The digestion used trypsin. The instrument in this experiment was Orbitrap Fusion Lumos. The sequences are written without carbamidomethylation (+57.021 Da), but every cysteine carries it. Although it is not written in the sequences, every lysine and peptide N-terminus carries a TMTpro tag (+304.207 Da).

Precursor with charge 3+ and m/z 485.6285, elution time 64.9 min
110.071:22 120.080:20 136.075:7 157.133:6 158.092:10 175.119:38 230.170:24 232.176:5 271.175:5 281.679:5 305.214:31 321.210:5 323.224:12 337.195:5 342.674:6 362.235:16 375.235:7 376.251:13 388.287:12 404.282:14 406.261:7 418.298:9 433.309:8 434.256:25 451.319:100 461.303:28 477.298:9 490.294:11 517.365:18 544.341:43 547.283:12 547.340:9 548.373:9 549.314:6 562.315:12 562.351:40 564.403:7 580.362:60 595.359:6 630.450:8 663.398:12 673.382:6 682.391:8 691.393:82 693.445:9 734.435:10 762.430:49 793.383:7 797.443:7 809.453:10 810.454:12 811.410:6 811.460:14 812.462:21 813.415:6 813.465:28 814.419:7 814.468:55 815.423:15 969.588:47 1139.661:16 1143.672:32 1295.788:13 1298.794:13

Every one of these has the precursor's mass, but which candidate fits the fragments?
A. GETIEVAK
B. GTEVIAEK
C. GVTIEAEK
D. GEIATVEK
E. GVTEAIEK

Answer: E
Matched ions (b and y): 2 for A, 4 for B, 5 for C, 3 for D and 8 for E.

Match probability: 0.99
Assignments:
y2-H2O++ 281.679
whole tag 305.214
b1+ 362.235
a2+ 433.309
y1+ 451.319
b2+ 461.303
b3-H2O+ 544.341
b3+ 562.351
y2+ 580.362
a4+ 663.398
b4-H2O+ 673.382
b4+ 691.393
y3+ 693.445
a5+ 734.435
b5+ 762.430